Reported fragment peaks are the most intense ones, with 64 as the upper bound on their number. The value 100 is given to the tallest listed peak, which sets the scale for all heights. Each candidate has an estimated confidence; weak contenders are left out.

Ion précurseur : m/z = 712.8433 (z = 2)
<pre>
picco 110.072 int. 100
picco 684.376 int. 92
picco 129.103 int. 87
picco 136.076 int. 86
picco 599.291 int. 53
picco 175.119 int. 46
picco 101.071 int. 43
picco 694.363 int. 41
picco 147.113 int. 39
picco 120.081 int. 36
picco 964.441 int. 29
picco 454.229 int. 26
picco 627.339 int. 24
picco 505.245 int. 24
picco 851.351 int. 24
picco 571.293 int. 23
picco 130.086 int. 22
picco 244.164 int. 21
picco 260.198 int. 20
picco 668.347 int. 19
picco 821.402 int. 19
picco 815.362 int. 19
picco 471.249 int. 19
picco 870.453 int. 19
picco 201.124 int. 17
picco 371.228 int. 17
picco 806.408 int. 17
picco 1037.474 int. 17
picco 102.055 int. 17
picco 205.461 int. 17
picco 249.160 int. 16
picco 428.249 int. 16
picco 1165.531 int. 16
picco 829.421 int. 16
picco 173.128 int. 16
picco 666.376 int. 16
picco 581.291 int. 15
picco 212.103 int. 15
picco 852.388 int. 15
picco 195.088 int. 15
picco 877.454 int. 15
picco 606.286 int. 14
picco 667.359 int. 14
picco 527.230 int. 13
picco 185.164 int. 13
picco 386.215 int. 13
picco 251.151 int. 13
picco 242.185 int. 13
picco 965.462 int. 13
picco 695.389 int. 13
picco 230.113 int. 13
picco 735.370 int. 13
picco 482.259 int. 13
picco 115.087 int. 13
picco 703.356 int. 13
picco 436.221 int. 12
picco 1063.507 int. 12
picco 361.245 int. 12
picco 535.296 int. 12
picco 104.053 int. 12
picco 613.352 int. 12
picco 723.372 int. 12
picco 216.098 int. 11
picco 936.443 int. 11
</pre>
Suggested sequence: TGMESLTVTPC[+71.0371]SK
Reliability: very low, 35%
Neutral mass: 1423.672 Da
Peak labels: immonium E (102.06); immonium M (104.05); y1-H2O (129.10); y1-NH3 (130.09); y1 (147.11); y4 (505.25); y5 (606.29); y7 (806.41)

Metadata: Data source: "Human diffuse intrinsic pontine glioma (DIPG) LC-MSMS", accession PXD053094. The origin of the sample is Homo sapiens. The study examines how H3.3K27M oncohistones drive CREB5/ID1 expression to sustain stem-like states in diffuse intrinsic pontine glioma cells, and how CREB5 cooperates with BRG1. Flag-tag immunoprecipitation coupled with mass spectrometry was used to identify interaction partners of a Flag-tagged bait, compared with an empty-vector control. Sample conditions: material: anti-Flag immunoprecipitate from whole-cell lysate; extract: Flag affinity pull-down, SDS-PAGE gel bands. Proteins were digested with trypsin. Mass spectrometer: Q Exactive HF. Fragmentation method: HCD.